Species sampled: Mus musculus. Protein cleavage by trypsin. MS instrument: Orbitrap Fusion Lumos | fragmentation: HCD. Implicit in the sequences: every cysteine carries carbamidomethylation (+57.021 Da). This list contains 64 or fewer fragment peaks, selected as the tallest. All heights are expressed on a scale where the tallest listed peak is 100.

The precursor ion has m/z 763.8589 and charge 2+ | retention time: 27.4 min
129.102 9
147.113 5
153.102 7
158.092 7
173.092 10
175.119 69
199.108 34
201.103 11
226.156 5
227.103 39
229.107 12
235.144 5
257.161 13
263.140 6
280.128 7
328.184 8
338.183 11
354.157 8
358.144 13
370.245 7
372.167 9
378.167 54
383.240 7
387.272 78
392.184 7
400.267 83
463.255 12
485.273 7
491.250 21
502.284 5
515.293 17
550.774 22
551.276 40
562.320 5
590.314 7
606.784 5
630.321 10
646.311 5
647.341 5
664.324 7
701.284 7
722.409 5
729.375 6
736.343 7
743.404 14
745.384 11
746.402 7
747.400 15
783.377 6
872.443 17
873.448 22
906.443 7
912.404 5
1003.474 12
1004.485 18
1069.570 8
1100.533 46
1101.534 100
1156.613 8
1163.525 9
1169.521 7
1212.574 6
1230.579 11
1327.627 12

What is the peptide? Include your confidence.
{"EAPEPMELDDPKR": 0.99}

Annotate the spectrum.
* 158.092 = y1-NH3
* 173.092 = a2
* 175.119 = y1
* 280.128 = b3-H2O
* 358.144 = EPM internal
* 383.240 = y3-NH3
* 400.267 = y3
* 515.293 = y4
* 550.774 = y9 2+
* 606.784 = y10-NH3 2+
* 630.321 = y5
* 701.284 = PMELDD internal
* 743.404 = y6
* 872.443 = y7
* 1100.533 = y9

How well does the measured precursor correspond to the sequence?
Since the calculated m/z is 763.8614, the error works out to -3.3 ppm.